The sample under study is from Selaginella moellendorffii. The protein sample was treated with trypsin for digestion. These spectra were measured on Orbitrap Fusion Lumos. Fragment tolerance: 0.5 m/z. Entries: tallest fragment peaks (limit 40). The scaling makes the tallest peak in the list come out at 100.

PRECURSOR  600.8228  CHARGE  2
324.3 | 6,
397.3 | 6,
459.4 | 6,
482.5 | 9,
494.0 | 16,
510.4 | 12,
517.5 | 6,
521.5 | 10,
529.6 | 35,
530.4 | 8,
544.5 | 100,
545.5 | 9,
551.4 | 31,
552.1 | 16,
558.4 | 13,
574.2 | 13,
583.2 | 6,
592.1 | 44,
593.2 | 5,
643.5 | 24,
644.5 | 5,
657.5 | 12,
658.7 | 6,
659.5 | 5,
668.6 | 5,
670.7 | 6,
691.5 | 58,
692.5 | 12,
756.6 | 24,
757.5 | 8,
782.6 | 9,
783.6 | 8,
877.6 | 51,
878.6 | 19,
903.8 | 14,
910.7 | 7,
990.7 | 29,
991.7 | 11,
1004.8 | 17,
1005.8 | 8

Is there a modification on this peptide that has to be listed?
None to report.

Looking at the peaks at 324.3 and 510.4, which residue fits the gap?
For a gap of 186.1, the match is tryptophan (W), with residue mass 186.1.

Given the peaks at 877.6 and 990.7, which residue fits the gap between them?
The distance between the peaks is 113.1, which fits the residue mass of leucine or isoleucine (L/I), 113.1.

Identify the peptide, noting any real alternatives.
LPLWSSAEAAR
Certainty: 0.99
Lower-ranked matches: -

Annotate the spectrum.
324.3 = b3; 482.5 = a4; 510.4 = b4; 517.5 = y5; 544.5 = y10++; 592.1 = prec-H2O++; 691.5 = y7; 692.5 = y7 13C; 877.6 = y8; 878.6 = y8 13C; 990.7 = y9; 991.7 = y9 13C